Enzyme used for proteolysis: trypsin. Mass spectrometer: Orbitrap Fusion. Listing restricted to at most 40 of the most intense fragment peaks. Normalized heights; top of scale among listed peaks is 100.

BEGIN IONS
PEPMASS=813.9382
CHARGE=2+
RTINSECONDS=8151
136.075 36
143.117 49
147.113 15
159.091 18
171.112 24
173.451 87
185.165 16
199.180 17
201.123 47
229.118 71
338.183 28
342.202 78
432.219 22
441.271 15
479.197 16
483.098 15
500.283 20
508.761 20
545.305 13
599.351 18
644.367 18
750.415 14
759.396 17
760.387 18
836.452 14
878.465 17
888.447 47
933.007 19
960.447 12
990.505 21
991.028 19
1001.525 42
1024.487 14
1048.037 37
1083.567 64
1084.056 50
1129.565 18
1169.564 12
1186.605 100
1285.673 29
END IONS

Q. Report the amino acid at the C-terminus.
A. Arginine, R.

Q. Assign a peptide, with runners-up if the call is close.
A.
1) DILVGQIEDVIEQR (confidence 99%)

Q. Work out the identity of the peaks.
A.
ion	m/z
a_2	201.123
b_2	229.118
b_3	342.202
y_3	432.219
b_4	441.271
y_4	545.305
y_5	644.367
y_6	759.396
y_7	888.447
y_8	1001.525
y_10-NH3	1169.564
y_10	1186.605
y_11	1285.673

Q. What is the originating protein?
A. Phenylalanine--tRNA ligase beta subunit (pheT, A0ABV2FTR0, Enterocloster citroniae), residues 733 to 746.

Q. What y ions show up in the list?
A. y3, y4, y5, y6, y7, y8, y10 and y11.